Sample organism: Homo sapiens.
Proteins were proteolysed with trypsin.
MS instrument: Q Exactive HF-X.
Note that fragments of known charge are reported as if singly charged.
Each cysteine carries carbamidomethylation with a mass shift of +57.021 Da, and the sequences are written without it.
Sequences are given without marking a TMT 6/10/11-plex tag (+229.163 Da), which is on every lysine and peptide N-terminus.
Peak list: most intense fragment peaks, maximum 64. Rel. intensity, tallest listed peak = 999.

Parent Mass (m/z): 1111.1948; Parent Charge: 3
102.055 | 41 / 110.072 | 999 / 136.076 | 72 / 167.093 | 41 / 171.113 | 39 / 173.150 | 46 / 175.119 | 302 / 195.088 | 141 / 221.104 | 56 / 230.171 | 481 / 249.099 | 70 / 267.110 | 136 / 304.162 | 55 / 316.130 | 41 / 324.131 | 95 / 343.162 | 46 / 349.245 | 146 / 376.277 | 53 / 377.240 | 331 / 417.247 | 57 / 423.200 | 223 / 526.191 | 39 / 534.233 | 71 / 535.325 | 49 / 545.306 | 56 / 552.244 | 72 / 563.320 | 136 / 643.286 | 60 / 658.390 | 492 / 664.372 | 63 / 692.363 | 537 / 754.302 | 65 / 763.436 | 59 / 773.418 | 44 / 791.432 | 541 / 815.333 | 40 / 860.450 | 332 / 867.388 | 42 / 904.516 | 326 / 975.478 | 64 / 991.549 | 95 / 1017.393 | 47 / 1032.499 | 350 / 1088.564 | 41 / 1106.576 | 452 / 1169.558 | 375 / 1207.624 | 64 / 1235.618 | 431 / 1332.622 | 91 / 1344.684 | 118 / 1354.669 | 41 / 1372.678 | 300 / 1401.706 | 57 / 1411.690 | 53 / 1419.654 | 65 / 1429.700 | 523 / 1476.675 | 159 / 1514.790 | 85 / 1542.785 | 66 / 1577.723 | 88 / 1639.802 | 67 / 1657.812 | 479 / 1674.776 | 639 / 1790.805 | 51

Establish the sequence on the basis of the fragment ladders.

With m/z 1111.1948 and charge 3+, the precursor has a neutral mass of 3330.563 Da.

y ions: C-terminus first, starting mass water plus a proton (19.018):
y1 175.119: +156.101 = R
y2 304.162: +129.043 = E
y3 417.247: +113.085 = L/I
y4 545.306: +128.059 = Q
y5 658.390: +113.084 = L/I
y6 773.418: +115.028 = D
y7 860.450: +87.032 = S
y8 975.478: +115.028 = D
y9 1032.499: +57.021 = G
y10 1169.558: +137.059 = H
y11 1332.622: +163.064 = Y
y12 1419.654: +87.032 = S
y13 1476.675: +57.021 = G
y14 1577.723: +101.048 = T
y15 1674.776: +97.053 = P
Subtract the last y ion from the whole peptide (MH+): 1656.79 = an open gap

Beginning at a proton (1.007), read the b ions from the N-terminus:
b1 377.240: +376.233 = F with the terminal +229.16
b2 563.320: +186.080 = W
b3 692.363: +129.043 = E
b4 791.432: +99.069 = V
b5 904.516: +113.084 = L/I
b6 991.549: +87.033 = S
b7 1106.576: +115.027 = D
b8 1235.618: +129.042 = E
b9 1372.678: +137.060 = H
b10 1429.700: +57.022 = G
b11 1542.785: +113.085 = L/I
b12 1657.812: +115.027 = D

The sequence assigned to this spectrum is FWEVISDEHGIDPTGSYHGDSDLQLER, and its computed mass is 3330.563 Da. Caveat: nothing in these steps tells L from I.

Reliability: secure, 99%
Fragment assignments: 102.055 (imm(E)) | 110.072 (imm(H)) | 136.076 (imm(Y)) | 167.093 (int(HG-CO)) | 171.113 (int(GI)) | 175.119 (y1) | 195.088 (int(HG)) | 230.171 (intact tag) | 249.099 (int(EH-H2O)) | 267.110 (int(EH)) | 304.162 (y2) | 316.130 (int(WE)) | 324.131 (int(EHG)) | 343.162 (int(PTGS)) | 349.245 (a1) | 377.240 (b1) | 417.247 (y3) | 423.200 (int(HGID)) | 535.325 (a2) | 545.306 (y4) | 563.320 (b2) | 643.286 (int(PTGSYH)) | 658.390 (y5) | 664.372 (a3) | 692.363 (b3) | 763.436 (a4) | 773.418 (y6) | 791.432 (b4) | 860.450 (y7) | 904.516 (b5) | 975.478 (y8) | 991.549 (b6) | 1032.499 (y9) | 1088.564 (b7-H2O) | 1106.576 (b7) | 1169.558 (y10) | 1207.624 (a8) | 1235.618 (b8) | 1332.622 (y11) | 1344.684 (a9) | 1354.669 (b9-H2O) | 1372.678 (b9) | 1401.706 (a10) | 1411.690 (b10-H2O) | 1419.654 (y12) | 1429.700 (b10) | 1476.675 (y13) | 1514.790 (a11) | 1542.785 (b11) | 1577.723 (y14) | 1639.802 (b12-H2O) | 1657.812 (b12) | 1674.776 (y15)